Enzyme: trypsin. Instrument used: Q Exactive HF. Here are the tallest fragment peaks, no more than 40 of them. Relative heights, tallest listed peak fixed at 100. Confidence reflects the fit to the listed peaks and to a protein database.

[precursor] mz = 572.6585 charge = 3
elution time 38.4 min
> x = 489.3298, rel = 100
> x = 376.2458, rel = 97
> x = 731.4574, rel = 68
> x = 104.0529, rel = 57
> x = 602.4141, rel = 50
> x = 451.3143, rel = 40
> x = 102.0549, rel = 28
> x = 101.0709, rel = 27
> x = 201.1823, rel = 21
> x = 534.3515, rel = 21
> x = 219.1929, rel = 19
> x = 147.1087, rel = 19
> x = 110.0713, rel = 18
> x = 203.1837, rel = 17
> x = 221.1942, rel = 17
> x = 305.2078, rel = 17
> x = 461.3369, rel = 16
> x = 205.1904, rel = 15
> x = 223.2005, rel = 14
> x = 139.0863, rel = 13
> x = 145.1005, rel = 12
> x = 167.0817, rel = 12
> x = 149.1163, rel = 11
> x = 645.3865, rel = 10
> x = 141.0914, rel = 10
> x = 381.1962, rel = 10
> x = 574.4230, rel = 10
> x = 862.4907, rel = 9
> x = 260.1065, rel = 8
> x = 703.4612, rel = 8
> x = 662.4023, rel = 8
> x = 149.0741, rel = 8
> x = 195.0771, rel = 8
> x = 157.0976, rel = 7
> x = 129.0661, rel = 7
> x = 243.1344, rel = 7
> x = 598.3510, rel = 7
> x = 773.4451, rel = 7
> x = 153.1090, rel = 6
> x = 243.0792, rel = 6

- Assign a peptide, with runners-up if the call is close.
  [+304.2054]-ALLEMQQM[+15.9949]K[+304.2054]
Probability correct: 0.99
Could also be: n/a

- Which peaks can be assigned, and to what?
  101.0709 Imm-Q; 102.0549 Imm-E; 104.0529 Imm-M; 260.1065 int. MQ; 305.2078 whole tag; 376.2458 b1; 451.3143 y1; 461.3369 a2; 489.3298 b2; 534.3515 y2-CH4SO; 574.4230 a3; 598.3510 y2; 602.4141 b3; 703.4612 a4; 731.4574 b4; 862.4907 b5